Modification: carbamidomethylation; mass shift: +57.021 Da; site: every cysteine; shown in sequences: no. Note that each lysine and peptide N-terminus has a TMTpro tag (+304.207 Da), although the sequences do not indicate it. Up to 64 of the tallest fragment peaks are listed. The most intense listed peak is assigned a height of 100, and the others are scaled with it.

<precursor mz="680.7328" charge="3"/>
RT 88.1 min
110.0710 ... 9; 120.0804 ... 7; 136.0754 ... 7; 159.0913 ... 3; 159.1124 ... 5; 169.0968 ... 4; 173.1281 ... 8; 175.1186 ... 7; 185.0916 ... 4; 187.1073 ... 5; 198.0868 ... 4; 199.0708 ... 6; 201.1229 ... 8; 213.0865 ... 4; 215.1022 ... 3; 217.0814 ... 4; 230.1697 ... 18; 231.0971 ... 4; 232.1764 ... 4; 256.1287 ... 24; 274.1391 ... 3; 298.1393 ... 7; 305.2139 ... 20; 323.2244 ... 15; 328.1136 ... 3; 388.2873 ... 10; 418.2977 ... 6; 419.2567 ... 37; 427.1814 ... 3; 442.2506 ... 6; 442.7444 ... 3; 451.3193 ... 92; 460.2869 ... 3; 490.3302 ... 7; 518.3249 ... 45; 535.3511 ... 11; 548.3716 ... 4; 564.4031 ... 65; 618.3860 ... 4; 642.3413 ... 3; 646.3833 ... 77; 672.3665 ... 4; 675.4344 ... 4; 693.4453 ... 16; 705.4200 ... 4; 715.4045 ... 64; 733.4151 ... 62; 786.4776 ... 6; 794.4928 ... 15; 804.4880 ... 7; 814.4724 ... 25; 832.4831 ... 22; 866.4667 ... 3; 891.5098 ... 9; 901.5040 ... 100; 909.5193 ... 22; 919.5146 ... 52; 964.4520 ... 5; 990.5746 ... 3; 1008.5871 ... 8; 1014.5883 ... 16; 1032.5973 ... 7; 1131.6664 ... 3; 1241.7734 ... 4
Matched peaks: 159.1124 (internal-SV-CO), 169.0968 (internal-SV-H2O), 173.1281 (internal-SI-CO), 187.1073 (internal-SV), 199.0708 (internal-DT-H2O), 201.1229 (internal-SI), 213.0865 (internal-TE-H2O), 215.1022 (internal-VD), 217.0814 (internal-DT), 231.0971 (internal-TE), 256.1287 (internal-SVS-H2O), 274.1391 (internal-SVS), 305.2139 (whole tag), 419.2567 (b(1)), 451.3193 (y(1)), 490.3302 (a(2)), 518.3249 (b(2)), 564.4031 (y(2)), 618.3860 (a(3)), 646.3833 (b(3)), 675.4344 (y(3)-H2O), 693.4453 (y(3)), 705.4200 (a(4)), 715.4045 (b(4)-H2O), 733.4151 (b(4)), 794.4928 (y(4)), 804.4880 (a(5)), 814.4724 (b(5)-H2O), 832.4831 (b(5)), 891.5098 (y(5)-H2O), 901.5040 (b(6)-H2O), 909.5193 (y(5)), 919.5146 (b(6)), 990.5746 (y(6)-H2O), 1008.5871 (y(6)), 1014.5883 (b(7)-H2O), 1032.5973 (b(7)), 1131.6664 (b(8))
Best hit: NVQSVSIVDTELK, probability 0.99
Modifications: only the fixed ones
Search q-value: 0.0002
Protein match: Pachytene checkpoint protein 2 homolog (Trip13, Q3UA06)
Precursor neutral mass: 2039.177 Da
Order taken from the database: none

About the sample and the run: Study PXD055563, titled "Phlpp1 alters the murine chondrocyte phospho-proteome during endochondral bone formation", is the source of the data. The sample was prepared from Mus musculus. Conditions of this sample: material: chondrocytes; extract: total protein (unenriched); fraction: 03. The peptides come from proteins digested with trypsin. For these measurements the instrument was Orbitrap Fusion Lumos.